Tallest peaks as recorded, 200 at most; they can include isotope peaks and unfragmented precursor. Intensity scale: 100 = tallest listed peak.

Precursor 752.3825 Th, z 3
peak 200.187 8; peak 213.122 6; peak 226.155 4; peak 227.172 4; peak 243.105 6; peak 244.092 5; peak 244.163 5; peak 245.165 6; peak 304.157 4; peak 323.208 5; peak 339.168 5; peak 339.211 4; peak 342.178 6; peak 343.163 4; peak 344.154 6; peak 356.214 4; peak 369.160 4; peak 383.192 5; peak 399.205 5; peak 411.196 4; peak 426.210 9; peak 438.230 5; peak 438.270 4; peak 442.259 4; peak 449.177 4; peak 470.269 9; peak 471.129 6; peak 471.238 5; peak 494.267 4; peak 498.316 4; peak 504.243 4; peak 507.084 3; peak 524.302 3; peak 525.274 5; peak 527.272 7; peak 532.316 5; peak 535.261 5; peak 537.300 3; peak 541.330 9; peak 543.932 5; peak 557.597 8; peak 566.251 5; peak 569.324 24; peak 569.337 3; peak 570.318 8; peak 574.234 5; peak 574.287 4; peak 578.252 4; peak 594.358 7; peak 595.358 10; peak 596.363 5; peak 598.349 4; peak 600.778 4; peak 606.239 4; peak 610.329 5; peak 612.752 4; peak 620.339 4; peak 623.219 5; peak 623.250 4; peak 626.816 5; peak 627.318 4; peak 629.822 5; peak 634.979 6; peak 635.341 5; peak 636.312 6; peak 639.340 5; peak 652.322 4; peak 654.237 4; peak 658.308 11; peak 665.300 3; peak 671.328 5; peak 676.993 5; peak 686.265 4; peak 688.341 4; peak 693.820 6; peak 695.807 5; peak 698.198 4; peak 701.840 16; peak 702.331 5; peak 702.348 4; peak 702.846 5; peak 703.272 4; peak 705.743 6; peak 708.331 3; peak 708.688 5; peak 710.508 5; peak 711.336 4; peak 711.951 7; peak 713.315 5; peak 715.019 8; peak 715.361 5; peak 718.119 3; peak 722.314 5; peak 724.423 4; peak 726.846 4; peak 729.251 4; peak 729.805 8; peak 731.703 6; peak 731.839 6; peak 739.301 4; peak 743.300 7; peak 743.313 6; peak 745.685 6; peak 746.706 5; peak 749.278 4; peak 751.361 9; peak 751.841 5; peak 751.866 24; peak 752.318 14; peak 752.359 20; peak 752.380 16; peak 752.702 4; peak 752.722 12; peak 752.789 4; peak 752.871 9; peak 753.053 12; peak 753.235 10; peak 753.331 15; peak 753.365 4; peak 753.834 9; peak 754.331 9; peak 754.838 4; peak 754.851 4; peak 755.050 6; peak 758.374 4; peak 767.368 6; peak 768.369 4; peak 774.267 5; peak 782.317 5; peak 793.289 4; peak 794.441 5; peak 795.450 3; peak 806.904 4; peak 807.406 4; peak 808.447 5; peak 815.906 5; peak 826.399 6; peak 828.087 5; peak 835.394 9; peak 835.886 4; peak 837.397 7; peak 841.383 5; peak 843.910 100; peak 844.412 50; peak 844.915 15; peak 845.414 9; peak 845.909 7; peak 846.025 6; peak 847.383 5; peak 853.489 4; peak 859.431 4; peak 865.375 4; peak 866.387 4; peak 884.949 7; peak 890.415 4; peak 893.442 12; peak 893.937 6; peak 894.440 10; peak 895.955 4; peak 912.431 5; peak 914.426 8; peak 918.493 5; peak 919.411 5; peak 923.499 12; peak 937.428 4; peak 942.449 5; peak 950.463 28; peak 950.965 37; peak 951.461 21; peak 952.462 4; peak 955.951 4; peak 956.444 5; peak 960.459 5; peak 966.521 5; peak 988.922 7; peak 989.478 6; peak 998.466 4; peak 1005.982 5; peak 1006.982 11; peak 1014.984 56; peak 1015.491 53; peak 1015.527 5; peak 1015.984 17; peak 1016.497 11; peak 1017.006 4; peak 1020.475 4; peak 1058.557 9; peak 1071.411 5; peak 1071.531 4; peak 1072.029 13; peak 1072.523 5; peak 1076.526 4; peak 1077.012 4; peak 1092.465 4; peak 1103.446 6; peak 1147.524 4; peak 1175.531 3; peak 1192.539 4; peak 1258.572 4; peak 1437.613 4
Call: LLENVGQVNEHDGGAQPGPVPK
Probability: 0.90
Other contenders: n/a
Modified residues: none
Formula: C97H155N29O33
Precursor error: -3.8 ppm
Intensity explained: 37%
Cleavages seen: 10 of 21
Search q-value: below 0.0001
Protein: Wolframin (WFS1, O76024)
Taxon: Homo sapiens
Precursor neutral mass: 2254.126 Da
Cleavage: one end was not made by the enzyme
Stretches of unproven order: G6-V8, N9-G14, P17-V20, P21-K22
Peaks accounted for: 244.163 y2 +PK, 594.358 y6, 701.840 y14^2, 843.910 y17^2 +GQV, 893.442 y18^2 +V, 950.463 y19^2 +N, 1014.984 y20^2 +E, 676.993 y20^3, 1071.531 y21^2 +L, 227.172 b2 +LL, 356.214 b3 +E, 569.324 b5 +NV, 853.489 b8 +GQV, 731.839 b14^2, 767.368 b15^2 +A, 226.155 y2-H2O, 636.312 y13-NH3^2, 835.394 y17-NH3^2, 1005.982 y20-H2O^2, 541.330 a5, 746.706 precursor-NH3^3, 752.380 precursor^3, 702.348 y14^2 iso1, 702.846 y14^2 iso2, 844.412 y17^2 iso1, 844.915 y17^2 iso2, 845.414 y17^2 iso3, 893.937 y18^2 iso1, 894.440 y18^2 iso2, 950.965 y19^2 iso1, 951.461 y19^2 iso2, 1015.491 y20^2 iso1, 1015.984 y20^2 iso2

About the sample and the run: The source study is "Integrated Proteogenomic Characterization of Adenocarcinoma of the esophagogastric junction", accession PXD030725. Species: Homo sapiens. Conditions of this sample: material: esophagogastric junction tissue. Digested with trypsin. Note that the instrument was autoflex.